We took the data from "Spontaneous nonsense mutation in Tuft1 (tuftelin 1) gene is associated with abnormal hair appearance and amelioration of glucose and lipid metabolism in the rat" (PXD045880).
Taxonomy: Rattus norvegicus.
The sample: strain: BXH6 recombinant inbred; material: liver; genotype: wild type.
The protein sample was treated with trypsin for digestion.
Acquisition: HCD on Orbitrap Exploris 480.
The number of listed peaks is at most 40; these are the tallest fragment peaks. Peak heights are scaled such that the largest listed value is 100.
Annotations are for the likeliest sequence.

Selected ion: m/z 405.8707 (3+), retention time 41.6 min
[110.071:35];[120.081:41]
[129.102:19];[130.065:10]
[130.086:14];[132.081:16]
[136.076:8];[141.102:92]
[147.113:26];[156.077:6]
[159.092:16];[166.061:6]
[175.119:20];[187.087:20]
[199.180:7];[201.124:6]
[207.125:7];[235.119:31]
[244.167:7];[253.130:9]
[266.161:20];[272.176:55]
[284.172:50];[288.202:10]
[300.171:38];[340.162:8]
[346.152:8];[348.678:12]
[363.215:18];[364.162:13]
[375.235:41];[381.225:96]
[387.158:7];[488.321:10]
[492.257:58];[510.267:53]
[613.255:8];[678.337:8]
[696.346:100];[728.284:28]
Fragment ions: y1 at 175.12, y2 at 288.20, y3 at 375.24, b3 at 387.16, y4 at 488.32, b5 at 613.26, b6 at 728.28
Peptide candidates:
#1 DDRPEDLSLR | 0.90
PTMs: none; Molecular formula: C49H82N16O20; Calculated monoisotopic mass: 1214.5891 Da; Bond coverage: 6 of 9; Protein match: Afamin (Afm, P36953); Observed mass: 1214.590 Da; Order taken from the database: D1-R3, P4-E5